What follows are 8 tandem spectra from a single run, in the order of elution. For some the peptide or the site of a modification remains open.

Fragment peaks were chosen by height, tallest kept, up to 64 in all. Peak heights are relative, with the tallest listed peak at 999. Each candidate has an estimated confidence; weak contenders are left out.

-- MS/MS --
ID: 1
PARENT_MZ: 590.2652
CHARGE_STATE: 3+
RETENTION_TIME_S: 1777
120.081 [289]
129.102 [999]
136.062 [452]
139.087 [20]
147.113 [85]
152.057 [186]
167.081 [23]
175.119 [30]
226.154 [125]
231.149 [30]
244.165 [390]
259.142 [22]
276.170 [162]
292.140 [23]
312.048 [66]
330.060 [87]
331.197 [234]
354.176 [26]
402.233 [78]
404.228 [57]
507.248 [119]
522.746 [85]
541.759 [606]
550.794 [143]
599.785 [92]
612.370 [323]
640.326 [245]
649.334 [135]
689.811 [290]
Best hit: none found

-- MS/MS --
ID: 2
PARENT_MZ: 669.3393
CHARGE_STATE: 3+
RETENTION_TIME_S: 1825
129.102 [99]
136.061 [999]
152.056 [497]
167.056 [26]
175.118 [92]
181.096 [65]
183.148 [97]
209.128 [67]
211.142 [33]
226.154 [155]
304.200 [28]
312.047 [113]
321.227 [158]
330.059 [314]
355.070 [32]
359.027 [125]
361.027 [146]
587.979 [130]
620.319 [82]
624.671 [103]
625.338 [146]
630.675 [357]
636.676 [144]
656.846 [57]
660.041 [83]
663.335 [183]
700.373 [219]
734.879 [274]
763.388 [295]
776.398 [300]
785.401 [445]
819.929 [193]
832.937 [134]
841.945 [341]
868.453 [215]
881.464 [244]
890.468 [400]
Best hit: no reliable match

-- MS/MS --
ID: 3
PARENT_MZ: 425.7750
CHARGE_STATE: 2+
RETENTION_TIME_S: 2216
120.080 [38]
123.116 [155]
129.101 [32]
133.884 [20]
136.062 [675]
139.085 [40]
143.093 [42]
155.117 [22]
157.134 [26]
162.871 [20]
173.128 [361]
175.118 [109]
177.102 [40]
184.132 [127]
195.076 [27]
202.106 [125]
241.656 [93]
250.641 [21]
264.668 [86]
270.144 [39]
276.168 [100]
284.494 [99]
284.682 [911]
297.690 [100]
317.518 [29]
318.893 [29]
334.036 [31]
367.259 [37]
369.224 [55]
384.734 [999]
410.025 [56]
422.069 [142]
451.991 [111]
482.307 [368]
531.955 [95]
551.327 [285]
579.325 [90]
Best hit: no reliable match

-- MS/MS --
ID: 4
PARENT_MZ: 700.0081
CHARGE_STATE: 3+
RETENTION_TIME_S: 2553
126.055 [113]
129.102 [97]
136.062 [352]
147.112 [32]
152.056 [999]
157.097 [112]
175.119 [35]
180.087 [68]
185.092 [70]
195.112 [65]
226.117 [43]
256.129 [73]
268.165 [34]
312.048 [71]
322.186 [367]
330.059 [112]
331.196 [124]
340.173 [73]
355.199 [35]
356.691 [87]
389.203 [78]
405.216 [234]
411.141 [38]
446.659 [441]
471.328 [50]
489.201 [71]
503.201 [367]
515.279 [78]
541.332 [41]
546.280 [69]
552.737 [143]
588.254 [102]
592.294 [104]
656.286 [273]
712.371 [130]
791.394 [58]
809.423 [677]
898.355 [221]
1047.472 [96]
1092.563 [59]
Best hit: no peptide assigned

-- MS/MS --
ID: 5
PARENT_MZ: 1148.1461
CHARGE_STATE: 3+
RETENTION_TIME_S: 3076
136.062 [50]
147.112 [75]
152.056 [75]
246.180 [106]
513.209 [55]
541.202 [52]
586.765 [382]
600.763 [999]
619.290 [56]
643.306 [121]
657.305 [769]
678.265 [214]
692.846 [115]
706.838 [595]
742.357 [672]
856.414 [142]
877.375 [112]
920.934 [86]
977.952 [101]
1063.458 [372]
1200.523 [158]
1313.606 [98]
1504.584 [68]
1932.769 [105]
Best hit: unassigned

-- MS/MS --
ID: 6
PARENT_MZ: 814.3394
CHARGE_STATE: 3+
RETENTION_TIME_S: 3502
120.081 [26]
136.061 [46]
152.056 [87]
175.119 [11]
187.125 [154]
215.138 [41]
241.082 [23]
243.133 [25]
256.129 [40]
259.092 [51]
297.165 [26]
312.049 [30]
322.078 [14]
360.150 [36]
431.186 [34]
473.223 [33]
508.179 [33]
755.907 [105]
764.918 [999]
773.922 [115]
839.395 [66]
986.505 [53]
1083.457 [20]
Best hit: unidentified

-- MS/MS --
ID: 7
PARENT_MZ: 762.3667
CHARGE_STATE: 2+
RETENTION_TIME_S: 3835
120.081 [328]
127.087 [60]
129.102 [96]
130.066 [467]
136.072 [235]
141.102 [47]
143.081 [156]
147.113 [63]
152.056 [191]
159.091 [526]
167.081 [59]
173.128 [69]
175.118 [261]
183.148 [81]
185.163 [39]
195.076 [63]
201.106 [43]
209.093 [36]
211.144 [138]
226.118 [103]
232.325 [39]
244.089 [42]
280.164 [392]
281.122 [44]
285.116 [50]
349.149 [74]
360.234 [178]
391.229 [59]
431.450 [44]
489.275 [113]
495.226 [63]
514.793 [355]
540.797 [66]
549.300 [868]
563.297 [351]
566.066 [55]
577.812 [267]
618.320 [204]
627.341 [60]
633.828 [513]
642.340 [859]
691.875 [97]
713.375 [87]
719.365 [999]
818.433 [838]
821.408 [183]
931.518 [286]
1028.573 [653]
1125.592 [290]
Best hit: no reliable match

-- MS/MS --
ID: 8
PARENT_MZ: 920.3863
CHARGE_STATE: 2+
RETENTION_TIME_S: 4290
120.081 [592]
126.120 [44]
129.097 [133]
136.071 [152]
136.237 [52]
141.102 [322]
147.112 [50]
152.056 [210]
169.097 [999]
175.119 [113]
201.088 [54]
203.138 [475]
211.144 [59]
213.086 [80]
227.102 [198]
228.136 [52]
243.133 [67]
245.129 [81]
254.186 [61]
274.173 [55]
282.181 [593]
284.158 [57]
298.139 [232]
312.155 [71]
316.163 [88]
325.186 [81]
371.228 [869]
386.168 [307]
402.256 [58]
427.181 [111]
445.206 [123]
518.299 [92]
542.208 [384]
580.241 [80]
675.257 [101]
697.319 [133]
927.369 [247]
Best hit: not identified

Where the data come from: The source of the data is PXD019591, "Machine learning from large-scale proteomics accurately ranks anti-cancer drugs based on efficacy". The biological source of the sample is Homo sapiens. Proteomic and phosphoproteomic profiling of a panel of AML, esophageal and hepatocellular carcinoma cell lines, each grown in three independent cultures, to train a machine learning model that ranks anti-cancer drugs by efficacy. Runs are basal profiles without drug treatment. Recorded for this sample: material: cancer cell line. The protease used was trypsin. Mass spectrometer used: Q Exactive Plus.